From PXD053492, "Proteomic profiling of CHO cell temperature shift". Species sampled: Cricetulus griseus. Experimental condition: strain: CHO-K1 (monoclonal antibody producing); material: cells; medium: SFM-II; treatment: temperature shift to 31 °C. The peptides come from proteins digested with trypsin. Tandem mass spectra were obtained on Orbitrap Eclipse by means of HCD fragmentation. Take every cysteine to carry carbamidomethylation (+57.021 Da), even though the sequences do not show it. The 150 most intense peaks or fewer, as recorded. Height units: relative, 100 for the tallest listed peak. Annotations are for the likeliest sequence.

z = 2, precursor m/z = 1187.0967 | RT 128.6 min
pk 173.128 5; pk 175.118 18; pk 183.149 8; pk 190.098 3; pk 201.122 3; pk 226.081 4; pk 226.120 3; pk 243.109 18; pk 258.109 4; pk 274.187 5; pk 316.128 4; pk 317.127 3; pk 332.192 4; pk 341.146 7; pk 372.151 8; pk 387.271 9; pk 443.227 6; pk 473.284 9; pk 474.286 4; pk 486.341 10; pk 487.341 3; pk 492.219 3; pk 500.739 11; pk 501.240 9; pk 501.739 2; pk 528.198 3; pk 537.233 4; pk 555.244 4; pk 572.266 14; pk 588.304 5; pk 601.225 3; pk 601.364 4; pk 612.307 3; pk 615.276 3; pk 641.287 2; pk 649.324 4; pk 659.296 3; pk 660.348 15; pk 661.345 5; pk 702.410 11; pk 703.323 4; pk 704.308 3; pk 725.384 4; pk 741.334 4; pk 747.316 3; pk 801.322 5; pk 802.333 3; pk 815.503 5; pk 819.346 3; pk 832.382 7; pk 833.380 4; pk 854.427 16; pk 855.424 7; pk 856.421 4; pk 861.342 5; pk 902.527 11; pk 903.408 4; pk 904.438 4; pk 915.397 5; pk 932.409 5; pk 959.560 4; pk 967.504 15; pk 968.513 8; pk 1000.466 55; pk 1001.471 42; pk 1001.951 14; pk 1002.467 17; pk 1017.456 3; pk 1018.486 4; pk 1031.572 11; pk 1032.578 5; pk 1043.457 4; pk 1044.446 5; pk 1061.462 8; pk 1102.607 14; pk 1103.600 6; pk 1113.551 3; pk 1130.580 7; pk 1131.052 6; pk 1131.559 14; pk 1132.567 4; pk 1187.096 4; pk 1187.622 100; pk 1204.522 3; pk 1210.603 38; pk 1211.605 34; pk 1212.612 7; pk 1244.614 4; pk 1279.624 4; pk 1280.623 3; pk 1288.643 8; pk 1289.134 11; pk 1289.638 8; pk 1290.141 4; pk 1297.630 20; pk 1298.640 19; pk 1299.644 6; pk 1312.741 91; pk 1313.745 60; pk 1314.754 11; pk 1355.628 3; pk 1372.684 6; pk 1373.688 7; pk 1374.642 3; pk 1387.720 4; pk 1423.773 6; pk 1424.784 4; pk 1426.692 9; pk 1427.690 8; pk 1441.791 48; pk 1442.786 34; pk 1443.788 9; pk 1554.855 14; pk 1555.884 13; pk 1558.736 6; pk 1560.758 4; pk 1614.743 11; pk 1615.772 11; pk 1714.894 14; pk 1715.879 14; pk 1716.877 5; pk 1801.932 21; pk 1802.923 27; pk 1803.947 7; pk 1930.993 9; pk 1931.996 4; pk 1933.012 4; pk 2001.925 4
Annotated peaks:
a2+ 173.128
y1+ 175.118
b2+ 201.122
int(NQ) 243.109
int(QE) 258.109
y2+ 274.187
int(NQE) 372.151
y3+ 387.271
b4+ 443.227
y4+ 486.341
y4+ 13C 487.341
b5-NH3+ 555.244
b5+ 572.266
y5+ 601.364
b6-H2O+ 641.287
b6+ 659.296
y6+ 702.410
b7-H2O+ 801.322
y7+ 815.503
b7+ 819.346
y8+ 902.527
b8-NH3+ 915.397
b8+ 932.409
y9+ 1031.572
y9+ 13C 1032.578
b9-H2O+ 1043.457
b9-NH3+ 1044.446
b9+ 1061.462
y10+ 1102.607
precursor++ 1187.096
y12+ 1312.741
y12+ 13C 1313.745
y12+ 13C2 1314.754
y13-H2O+ 1423.773
y13-H2O+ 13C 1424.784
y13+ 1441.791
y13+ 13C 1442.786
y13+ 13C2 1443.788
y14+ 1554.855
y15+ 1714.894
y16+ 1801.932
y16+ 13C 1802.923
y17+ 1930.993
y17+ 13C 1931.996
y17+ 13C2 1933.012
Match: SINQESCIEPLAESITDVLVR - 0.99
PTMs: only the fixed ones; Formula: C100H169N27O37S; Share of listed intensity explained: 42%; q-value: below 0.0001; Observed mass: 2372.179 Da; Residues whose order the peaks leave open: S1-I2, N3-Q4, P10-L11
Looks chimeric with: IPQDSIAEIYNQWEEQGMESPLPAEDDNAIR, charge 3, m/z 1186.87; its peaks: y4+ 473.284, y5+ 588.304, b7+ 725.384, y7+ 832.382, b8+ 854.427, b9+ 967.504, y9+ 1000.466, y10+ 1113.551, y11+ 1210.603, b11+ 1244.614, y12+ 1297.630, y15+ 1614.743, b17+ 2001.925